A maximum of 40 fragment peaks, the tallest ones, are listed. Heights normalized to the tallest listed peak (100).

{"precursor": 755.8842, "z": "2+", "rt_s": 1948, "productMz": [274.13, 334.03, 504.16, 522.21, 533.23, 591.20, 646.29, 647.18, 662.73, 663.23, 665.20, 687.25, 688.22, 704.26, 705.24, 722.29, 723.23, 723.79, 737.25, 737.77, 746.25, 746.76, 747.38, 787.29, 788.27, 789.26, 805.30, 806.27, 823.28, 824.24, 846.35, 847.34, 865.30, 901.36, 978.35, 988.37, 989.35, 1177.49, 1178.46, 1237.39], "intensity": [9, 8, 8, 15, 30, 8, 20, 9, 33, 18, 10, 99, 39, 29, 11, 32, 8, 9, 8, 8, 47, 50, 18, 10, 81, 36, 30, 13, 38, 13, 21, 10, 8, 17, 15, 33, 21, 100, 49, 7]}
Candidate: VSM[Oxidation]PSFSILGSDVR (highly likely, 85%)
Chemical formula: C65H107N17O22S | Monoisotopic mass: 1509.7497 Da | Error: +2.7 ppm | Explained intensity: 35% | Cleavages seen: 6 of 13 | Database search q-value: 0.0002 | Observed mass: 1509.754 Da | Order not shown by the fragments: V1-S2, P4-F6, S7-I8, G10-D12, V13-R14
Fragment assignments:
y2	274.13
b3	334.03
y5	533.23
y6	646.29
y12^2	662.73
b6	665.20
precursor-18^2	746.76
y8	846.35
b8	865.30
b9	978.35
y11	1177.49
y11 13C	1178.46
b12	1237.39

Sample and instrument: Sample source (organism): Homo sapiens. Enzymatic digestion was performed using trypsin. Tandem mass spectra were obtained on LTQ Orbitrap Velos. Fragment masses are of low resolution, good to about 0.5 m/z.